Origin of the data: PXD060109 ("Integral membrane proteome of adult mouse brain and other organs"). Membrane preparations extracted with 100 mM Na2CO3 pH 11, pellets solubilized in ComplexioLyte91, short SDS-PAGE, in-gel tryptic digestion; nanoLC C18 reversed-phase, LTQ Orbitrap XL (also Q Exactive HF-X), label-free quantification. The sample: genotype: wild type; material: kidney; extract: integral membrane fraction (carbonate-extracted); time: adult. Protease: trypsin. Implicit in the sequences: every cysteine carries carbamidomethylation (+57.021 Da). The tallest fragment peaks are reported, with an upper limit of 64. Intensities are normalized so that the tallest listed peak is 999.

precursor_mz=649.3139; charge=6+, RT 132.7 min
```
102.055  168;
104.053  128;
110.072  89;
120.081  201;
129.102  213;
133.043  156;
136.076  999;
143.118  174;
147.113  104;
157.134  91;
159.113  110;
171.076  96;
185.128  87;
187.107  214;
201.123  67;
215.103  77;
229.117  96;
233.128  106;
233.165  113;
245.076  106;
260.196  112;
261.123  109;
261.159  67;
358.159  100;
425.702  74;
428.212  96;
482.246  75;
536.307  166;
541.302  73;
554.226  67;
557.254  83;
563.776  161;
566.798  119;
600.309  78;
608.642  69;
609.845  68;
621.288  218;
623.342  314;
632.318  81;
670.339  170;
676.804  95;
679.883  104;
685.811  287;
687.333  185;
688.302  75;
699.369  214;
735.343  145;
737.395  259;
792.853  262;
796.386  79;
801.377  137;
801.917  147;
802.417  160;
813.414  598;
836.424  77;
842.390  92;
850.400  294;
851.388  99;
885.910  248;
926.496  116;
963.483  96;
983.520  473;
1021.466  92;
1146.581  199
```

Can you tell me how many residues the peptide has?
It has 32 residues.

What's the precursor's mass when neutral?
The expression (m/z − 1.00728) × 6 evaluates to 3889.840 Da.

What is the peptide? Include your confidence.
LFYHKPQFAILDECTSAVSVDVEDYIYSHCRK
Certainty: confident

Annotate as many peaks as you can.
immonium Y = 136.076, b10++ = 623.342, y6+ = 850.400, y10++ = 685.811, y12++ = 792.853, b12++ = 737.395, y14++ = 885.910, y9++ = 621.288, internal VS = 187.107, y1-H2O+ = 129.102, immonium F = 120.081, y5+ = 687.333, immonium E = 102.055, y8++ = 563.776, b13++ isotope = 802.417, immonium C(cam) = 133.043, b13++ = 801.917, y11++ = 735.343, b9++ = 566.798, a2+ = 233.165, internal VS-CO = 159.113, internal DE = 245.076, y1+ = 147.113, b11++ = 679.883, internal LDE = 358.159, y7+ = 963.483, internal LD = 229.117, y10-H2O++ = 676.804, y13++ = 842.390, immonium H = 110.072, y4+ = 600.309, internal VD = 215.103, y7++ = 482.246, y6++ = 425.702, internal LD-CO = 201.123, b2+ = 261.159
Probable co-eluting peptide: IAQDLEMYGINYFEIK (3+, m/z 649.66): b2+ = 185.128, y2+ = 260.196, b4+ = 428.212, y4+ = 536.307, b6+ = 670.339, y5+ = 699.369, b7+ = 801.377, y6+ = 813.414, y7+ = 926.496, y8+ = 983.520, b9+ = 1021.466, y9+ = 1146.581